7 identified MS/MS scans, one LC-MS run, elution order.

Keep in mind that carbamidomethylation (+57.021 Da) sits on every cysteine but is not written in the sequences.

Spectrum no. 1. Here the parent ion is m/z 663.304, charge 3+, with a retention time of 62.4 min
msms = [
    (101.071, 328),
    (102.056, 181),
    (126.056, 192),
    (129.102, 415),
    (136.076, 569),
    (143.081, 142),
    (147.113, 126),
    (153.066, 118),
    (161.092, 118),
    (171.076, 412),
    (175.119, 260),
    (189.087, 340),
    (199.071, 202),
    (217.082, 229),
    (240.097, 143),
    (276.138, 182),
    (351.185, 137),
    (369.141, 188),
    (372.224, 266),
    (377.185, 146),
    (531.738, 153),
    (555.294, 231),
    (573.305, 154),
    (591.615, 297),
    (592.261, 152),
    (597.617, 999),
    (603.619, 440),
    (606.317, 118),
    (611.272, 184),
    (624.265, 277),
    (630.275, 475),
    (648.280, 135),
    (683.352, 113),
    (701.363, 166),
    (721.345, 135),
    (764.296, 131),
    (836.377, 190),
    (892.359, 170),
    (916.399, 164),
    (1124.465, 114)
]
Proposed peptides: {"M[Oxidation]KTPVQYSQQQNS[Phospho]PQK": 0.90}
Peak labels:
136.076 Imm-Y
129.102 y1-H2O
101.071 Imm-Q
372.224 y3
555.294 b5-H2O
276.138 b2
892.359 y7-NH3
701.363 b6
573.305 b5
377.185 b3
351.185 b6++
764.296 y6-NH3
147.113 y1
1124.465 y9
683.352 b6-H2O

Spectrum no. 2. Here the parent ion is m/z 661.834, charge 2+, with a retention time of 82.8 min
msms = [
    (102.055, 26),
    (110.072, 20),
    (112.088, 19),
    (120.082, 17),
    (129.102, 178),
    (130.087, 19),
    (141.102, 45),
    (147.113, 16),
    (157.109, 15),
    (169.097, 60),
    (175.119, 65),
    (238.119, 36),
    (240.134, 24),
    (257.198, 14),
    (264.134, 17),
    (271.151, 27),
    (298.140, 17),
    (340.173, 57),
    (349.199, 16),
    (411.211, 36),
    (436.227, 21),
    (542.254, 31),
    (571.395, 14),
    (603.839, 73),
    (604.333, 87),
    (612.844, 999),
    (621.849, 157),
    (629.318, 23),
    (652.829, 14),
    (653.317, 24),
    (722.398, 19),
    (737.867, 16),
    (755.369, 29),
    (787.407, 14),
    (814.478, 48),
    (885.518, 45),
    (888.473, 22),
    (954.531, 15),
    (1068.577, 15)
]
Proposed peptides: {"RNS[Phospho]APVSVSAVR": 0.90}
Peak labels:
612.844 prec-H3PO4++
175.119 y1
169.097 internal AP
340.173 b3-H3PO4
814.478 y8
141.102 internal AP-CO
885.518 y9
411.211 b4-H3PO4
271.151 b2
653.317 prec-NH3++
112.088 Imm-R-NH3
954.531 y10-H3PO4
1068.577 y11-H3PO4
157.109 y1-H2O
652.829 prec-H2O++

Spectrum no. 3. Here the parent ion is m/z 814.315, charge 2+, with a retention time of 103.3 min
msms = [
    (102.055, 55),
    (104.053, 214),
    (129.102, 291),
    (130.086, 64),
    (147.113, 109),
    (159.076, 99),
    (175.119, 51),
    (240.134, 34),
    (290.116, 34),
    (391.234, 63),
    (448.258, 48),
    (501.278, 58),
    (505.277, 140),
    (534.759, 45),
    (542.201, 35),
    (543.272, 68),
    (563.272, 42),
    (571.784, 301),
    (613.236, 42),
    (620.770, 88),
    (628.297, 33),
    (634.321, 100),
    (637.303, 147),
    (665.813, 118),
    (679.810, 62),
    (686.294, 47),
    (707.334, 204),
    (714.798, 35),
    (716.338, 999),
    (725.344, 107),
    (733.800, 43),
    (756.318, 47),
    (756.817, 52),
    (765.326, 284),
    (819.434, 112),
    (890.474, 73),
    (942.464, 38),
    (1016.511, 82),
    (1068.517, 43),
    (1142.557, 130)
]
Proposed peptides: {"TGMGS[Phospho]GS[Phospho]AGKEGGPFK": 0.99}
Peak labels:
129.102 y1-H2O
765.326 prec-H3PO4++
104.053 Imm-M
505.277 y5
819.434 y8
147.113 y1
634.321 y6
159.076 b2
620.770 y13-H3PO4++
1016.511 y11-H3PO4
890.474 y9
130.086 y1-NH3
391.234 y3
102.055 Imm-E
448.258 y4
686.294 y14-H3PO4++
714.798 y15-H3PO4++
290.116 b3

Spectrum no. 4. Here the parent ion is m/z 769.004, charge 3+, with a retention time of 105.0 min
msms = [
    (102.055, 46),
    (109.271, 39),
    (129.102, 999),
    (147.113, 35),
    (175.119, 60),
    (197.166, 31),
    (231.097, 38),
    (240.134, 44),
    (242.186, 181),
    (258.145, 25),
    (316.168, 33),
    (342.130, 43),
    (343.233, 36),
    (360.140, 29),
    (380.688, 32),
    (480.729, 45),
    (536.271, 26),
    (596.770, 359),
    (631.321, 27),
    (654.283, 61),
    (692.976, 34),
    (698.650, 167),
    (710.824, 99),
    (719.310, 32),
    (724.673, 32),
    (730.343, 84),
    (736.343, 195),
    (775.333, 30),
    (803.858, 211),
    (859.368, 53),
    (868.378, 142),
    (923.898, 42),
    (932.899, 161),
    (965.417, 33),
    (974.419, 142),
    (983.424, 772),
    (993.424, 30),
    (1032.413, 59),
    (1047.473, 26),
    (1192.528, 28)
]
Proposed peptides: {"LKTEEGEIDYS[Phospho]AEEGENRR": 0.99}
Peak labels:
983.424 y17-H3PO4++
596.770 y10-H3PO4++
803.858 y14-H3PO4++
736.343 prec-H3PO4+++
242.186 b2
932.899 y16-H3PO4++
868.378 y15-H3PO4++
710.824 y12-H3PO4++
654.283 y11-H3PO4++
175.119 y1
1032.413 y17++
102.055 Imm-E
480.729 y8++
342.130 internal TEE-H2O
231.097 internal TE
343.233 b3
316.168 y5++
380.688 y6++
360.140 internal TEE
1192.528 y10-H3PO4
631.321 y5
1047.473 y18-H3PO4++

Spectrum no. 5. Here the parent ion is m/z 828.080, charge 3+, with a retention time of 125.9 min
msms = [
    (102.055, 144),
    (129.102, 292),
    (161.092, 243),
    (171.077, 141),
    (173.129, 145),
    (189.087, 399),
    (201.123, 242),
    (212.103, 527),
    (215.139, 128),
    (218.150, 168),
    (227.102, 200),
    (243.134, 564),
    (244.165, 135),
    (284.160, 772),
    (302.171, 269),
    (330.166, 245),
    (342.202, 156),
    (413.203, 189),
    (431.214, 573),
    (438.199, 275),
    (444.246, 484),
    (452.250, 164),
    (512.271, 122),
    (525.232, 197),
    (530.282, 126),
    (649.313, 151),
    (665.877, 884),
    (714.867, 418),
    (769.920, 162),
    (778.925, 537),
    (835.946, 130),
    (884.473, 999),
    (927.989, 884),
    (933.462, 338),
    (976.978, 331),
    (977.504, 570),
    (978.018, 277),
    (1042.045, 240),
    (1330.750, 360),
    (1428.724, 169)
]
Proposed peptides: {"TSLEVSPNPEPPEKPVRT[Phospho]PEAK": 0.99}
Peak labels:
884.473 y16-H3PO4++
665.877 y12-H3PO4++
927.989 y17-H3PO4++
284.160 b3-H2O
431.214 b4
243.134 internal LE
778.925 y14-H3PO4++
212.103 internal PN
444.246 y4
714.867 y12++
189.087 b2
1330.750 y12-H3PO4
933.462 y16++
976.978 y17++
129.102 y1-H2O
438.199 internal PNPE
302.171 b3
330.166 y3-NH3
161.092 a2
201.123 y2-NH3
1042.045 y19-H3PO4++
227.102 internal PE
413.203 b4-H2O
1428.724 y12
218.150 y2
452.250 internal PPEK
342.202 internal LEV
102.055 Imm-E
171.077 b2-H2O
835.946 y15-H3PO4++
215.139 internal LE-CO
530.282 b5
512.271 b5-H2O

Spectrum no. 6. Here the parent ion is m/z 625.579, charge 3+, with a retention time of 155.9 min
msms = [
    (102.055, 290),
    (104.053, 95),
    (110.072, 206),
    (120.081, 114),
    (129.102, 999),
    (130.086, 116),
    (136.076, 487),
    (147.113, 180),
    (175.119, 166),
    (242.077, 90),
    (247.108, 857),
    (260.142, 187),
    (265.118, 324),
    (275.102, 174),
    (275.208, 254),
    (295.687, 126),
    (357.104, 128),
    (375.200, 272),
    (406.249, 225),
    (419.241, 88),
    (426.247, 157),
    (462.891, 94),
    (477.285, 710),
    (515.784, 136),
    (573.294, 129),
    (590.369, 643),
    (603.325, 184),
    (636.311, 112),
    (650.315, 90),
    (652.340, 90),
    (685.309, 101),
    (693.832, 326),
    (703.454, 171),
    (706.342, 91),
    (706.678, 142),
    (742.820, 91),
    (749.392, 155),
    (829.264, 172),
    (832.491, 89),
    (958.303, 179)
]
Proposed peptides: {"EYDS[Phospho]GDT[Phospho]DEIIAMKK": 0.99}
Peak labels:
129.102 y1-H2O
477.285 y4
590.369 y5
136.076 Imm-Y
265.118 a2
102.055 a1
275.208 y2
406.249 y3
260.142 internal MK
147.113 y1
275.102 b2-H2O
703.454 y6
515.784 y9-H3PO4++
573.294 y10-H3PO4++
295.687 y5++
130.086 y1-NH3
685.309 y12-H3PO4++
104.053 Imm-M
742.820 y13-H3PO4++
832.491 y7

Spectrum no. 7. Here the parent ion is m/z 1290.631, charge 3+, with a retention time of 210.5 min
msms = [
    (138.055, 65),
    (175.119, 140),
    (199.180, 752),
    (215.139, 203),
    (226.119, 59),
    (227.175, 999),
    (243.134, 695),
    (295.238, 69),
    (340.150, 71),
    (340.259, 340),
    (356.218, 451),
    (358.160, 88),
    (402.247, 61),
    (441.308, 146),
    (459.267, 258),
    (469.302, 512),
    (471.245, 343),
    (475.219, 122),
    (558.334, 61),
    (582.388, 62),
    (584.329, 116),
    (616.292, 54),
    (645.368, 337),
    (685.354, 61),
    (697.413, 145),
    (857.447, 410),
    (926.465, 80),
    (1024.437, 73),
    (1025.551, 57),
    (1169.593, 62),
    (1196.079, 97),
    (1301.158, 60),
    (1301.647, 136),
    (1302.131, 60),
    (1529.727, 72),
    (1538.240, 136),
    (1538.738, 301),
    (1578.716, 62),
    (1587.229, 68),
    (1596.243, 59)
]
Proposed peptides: {"LILELDPTFEPIPTHMNALGSQANGSVS[Phospho]PDSVGGGLR": 0.90}
Peak labels:
227.175 b2
199.180 a2
243.134 internal LE
469.302 b4
356.218 internal ILE
857.447 y9
471.245 internal LELD
340.259 b3
645.368 y7
1538.738 y31-H3PO4++ isotope
459.267 y5
215.139 internal LE-CO
441.308 a4
697.413 b6
175.119 y1
1538.240 y31-H3PO4++
475.219 internal PTFE
1196.079 y25-H3PO4++
358.160 internal ELD
926.465 y10-H3PO4
1024.437 y10
340.150 internal ELD-H2O
1587.229 y31++
1578.716 y31-NH3++
1169.593 y13-H3PO4
582.388 b5
402.247 y4
558.334 y6
685.354 internal PTFEPI

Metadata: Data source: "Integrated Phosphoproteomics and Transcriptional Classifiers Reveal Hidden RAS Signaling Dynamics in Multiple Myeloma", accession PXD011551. This sample is of Homo sapiens origin. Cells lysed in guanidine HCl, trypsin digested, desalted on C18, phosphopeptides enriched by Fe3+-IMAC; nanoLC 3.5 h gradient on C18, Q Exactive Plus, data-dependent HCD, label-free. Sample conditions: health: multiple myeloma; strain: MM.1S; extract: phosphopeptide enrichment (Fe3+-IMAC). Digestion enzyme: trypsin. MS instrument: Q Exactive Plus | fragmentation: HCD.